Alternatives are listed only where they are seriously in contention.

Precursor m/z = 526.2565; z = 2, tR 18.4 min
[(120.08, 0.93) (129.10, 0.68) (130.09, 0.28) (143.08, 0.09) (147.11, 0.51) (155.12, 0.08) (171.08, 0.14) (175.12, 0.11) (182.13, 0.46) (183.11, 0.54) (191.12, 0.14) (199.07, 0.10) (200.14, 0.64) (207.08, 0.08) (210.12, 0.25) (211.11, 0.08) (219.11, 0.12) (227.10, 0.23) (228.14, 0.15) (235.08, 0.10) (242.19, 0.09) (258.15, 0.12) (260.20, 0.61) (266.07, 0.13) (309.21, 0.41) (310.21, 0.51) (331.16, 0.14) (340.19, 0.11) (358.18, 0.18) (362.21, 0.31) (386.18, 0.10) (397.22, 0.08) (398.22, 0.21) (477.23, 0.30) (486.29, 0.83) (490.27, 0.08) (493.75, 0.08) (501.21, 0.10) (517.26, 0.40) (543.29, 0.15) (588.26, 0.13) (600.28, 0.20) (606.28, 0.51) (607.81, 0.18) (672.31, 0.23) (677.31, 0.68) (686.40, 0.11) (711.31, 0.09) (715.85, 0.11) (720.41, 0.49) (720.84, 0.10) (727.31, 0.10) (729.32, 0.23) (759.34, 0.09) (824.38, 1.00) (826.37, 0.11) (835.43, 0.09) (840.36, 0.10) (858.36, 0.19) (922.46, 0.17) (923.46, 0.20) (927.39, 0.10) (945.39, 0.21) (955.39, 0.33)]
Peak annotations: y1 = 147.11, y3 = 362.21, y4 = 477.23, y5 = 606.28, y6 = 677.31, y7 = 824.38, b2 = 228.14, y1-H2O = 129.10, y1-NH3 = 130.09, y2-NH3 = 258.15, y5-H2O = 588.26, b2-H2O = 210.12, b2-NH3 = 211.11, b3-NH3 = 358.18, b6-H2O = 672.31, b7-H2O = 759.34, a2 = 200.14, precursor-H2O^2+ = 517.26, FA-CO internal = 191.12, FA internal = 219.11, F immonium = 120.08
Peptide: QVFAEDSQK (confidence 0.99)
Modified residues: none
Elemental formula: C45H70N12O17
Calculated mass: 1050.4982 Da
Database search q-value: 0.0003
Observed mass: 1050.498 Da
Order taken from the database: Q1-V2, S7-Q8

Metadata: Sampled organism(s): Drosophila melanogaster. Recorded for this sample: strain: Schneider 2 (S2) cells; material: cultured cells; medium: Sf-900II serum-free medium. The peptides come from proteins digested with trypsin.